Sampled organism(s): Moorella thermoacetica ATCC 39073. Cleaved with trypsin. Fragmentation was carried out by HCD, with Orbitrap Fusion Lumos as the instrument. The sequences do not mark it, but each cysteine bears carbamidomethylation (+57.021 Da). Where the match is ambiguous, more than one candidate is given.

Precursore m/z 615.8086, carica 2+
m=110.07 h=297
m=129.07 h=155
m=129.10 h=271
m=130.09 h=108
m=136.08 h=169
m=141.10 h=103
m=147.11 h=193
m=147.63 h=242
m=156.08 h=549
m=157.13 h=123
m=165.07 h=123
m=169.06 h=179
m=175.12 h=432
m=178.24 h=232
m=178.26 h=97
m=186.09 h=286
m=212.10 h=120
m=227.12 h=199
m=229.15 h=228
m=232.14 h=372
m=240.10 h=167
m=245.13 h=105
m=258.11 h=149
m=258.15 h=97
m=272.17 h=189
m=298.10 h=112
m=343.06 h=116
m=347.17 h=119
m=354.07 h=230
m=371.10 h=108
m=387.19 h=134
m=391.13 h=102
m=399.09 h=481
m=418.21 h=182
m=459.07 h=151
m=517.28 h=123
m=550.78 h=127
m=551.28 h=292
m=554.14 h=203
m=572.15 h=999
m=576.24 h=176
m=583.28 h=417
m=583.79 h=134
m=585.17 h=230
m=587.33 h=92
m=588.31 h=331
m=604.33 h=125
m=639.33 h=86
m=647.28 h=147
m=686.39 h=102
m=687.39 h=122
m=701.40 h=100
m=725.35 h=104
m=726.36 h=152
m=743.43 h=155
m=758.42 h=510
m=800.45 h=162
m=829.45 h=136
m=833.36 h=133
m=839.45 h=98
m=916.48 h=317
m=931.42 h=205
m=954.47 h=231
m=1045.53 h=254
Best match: GQESAGIAVAN[+0.9840]GR
Reliability: 99%
Modifications: deamidation on N11
Formula: C49H83N17O20
Calculated mass: 1229.6000 Da
Measured neutral mass: 1229.603 Da
Residues the ladder does not order: G1-Q2, A8-V9
Assignments:
b2-NH3: 169.06
y1: 175.12
b2: 186.09
y2: 232.14
b3-NH3: 298.10
y3: 347.17
y4: 418.21
y6: 588.31
y7: 701.40
y8: 758.42
y9: 829.45
y10: 916.48
y11: 1045.53